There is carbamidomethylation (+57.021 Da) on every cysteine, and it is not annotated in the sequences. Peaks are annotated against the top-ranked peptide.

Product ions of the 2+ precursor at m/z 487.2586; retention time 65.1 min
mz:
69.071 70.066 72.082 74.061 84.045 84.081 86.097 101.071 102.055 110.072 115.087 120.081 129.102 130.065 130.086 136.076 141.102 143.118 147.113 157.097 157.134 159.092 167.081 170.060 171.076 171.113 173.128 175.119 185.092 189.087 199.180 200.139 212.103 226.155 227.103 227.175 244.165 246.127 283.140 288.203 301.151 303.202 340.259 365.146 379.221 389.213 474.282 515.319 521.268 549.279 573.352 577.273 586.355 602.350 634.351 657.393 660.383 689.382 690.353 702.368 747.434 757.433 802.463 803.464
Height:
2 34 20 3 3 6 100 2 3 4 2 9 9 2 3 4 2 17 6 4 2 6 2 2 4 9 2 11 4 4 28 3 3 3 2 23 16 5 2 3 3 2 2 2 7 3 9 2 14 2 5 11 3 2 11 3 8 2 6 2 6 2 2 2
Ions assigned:
ion	m/z
y1	175.119
y2	288.203
y3	474.282
y4	573.352
y5	660.383
y6	757.433
y6(2+)	379.221
a1	102.055
a2	189.087
internal-SP-28	157.097
internal-SP-18	167.081
internal-SP	185.092
Imm-P	70.066
Imm-V	72.082
Imm-E-18	84.045
Imm-L/I	86.097
Imm-W	159.092
Peptide call: ESPSVWLR - 0.99
Modifications: none | Elemental formula: C44H68N12O13 | Calculated mass: 972.5029 Da | Share of listed intensity explained: 47% | Bond coverage: 6 of 7 | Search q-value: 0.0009 | Protein: Phosphoribosylformylglycinamidine synthase (pfas, A0A8C4HLA2) | Organism: Dicentrarchus labrax | Neutral mass: 972.503 Da

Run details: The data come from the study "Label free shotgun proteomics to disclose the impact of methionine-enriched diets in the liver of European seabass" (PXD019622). The biological material was derived from Dicentrarchus labrax. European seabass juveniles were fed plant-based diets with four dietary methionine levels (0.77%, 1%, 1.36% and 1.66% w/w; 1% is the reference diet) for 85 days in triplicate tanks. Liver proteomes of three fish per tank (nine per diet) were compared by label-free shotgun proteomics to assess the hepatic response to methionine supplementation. Recorded for this sample: material: liver; time: 85 days of feeding. Proteolysis: trypsin. Measured on Q Exactive.